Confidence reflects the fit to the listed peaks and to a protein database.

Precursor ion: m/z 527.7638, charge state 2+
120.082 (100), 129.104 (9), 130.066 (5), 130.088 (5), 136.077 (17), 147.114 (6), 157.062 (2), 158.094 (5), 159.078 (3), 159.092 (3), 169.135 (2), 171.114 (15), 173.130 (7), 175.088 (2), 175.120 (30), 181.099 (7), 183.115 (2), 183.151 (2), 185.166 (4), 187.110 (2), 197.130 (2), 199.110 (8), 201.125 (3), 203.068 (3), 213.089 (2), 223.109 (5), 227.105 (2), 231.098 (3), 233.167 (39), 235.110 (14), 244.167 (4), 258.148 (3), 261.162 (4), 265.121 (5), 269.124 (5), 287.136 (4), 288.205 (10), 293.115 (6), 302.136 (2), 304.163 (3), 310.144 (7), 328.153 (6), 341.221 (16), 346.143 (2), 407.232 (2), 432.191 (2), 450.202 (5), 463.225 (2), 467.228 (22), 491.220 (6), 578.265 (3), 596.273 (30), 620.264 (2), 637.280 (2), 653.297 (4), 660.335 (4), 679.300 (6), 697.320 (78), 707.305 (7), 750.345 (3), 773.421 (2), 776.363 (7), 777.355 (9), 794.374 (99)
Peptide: FLPTEYER - almost certain, 99%
Modifications: none; Elemental formula: C49H71N11O15; Precursor mass error: -0.1 ppm; Intensity explained: 77%; Bond coverage: 6 of 7; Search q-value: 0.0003; Protein's organism: Homo sapiens; Order not shown by the fragments: F1-L2
Fragment annotation:
ion	m/z
imm F	120.08
imm Y	136.08
y1-NH3	158.09
int PT-CO	171.11
y1	175.12
int PT-H2O	181.10
int PT	199.11
int TE-H2O	213.09
int TE	231.10
a2	233.17
b2	261.16
int EY-CO	265.12
y2-NH3	287.14
int EY	293.12
y2	304.16
int PTE-H2O	310.14
int PTE	328.15
y3-NH3	450.20
y3	467.23
int PTEY	491.22
y4-H2O	578.27
y4	596.27
int PTEYE	620.26
y5	697.32
y6-H2O	776.36
y6-NH3	777.36
y6	794.37

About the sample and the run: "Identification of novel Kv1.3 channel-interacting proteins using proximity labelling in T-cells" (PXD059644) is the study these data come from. Species sampled: Homo sapiens. Experimental condition: strain: Jurkat clone E6-1; material: cells; medium: RPMI-1640 with 10% FBS. Digestion of the proteins employed trypsin. Spectrometer: Q Exactive. Peaks come from MaxQuant's processed lists, in which most multiply charged fragments are given as 1+.